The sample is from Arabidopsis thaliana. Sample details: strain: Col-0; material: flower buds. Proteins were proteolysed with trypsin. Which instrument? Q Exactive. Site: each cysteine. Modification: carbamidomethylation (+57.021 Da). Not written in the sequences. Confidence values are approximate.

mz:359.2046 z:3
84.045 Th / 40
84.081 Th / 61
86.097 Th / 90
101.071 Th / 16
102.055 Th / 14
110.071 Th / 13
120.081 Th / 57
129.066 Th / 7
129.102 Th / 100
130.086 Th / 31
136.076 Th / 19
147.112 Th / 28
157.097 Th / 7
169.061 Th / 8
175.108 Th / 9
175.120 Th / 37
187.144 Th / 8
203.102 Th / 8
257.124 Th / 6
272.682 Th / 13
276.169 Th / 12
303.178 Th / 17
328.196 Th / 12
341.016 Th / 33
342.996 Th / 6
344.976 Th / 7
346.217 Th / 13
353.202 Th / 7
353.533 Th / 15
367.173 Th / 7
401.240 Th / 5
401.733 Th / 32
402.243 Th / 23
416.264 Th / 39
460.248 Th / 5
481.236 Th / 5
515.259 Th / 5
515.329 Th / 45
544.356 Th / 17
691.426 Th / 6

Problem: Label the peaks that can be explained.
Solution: imm(Q-17) = 84.045, imm(K-17) = 84.081, imm(L/I) = 86.097, a1 = 101.071, imm(F) = 120.081, internal GA = 129.066, b2-17 = 169.061, y1 = 175.120, b3 = 257.124, y4^2 = 272.682, internal FK = 276.169, y2 = 303.178, y5^2 = 346.217, parent-18^3 = 353.202, parent-17^3 = 353.533, b4-18 = 367.173, y6-17^2 = 401.733, y3 = 416.264, y4 = 544.356, y5 = 691.426

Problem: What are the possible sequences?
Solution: QGAQFKIQR - near certain

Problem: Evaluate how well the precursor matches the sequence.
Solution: The calculated m/z comes out at 359.2051, for an error of -1.4 ppm.

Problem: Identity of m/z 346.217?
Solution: That's y5^2 at m/z 346.217, in other words the last 5 residues (FKIQR), charge 2+.

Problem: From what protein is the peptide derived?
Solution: (thale cress) hypothetical protein (AT9943_LOCUS3624, A0A7G2DZW6), residues 351 to 359 (not unique: other genes encoding it, 2).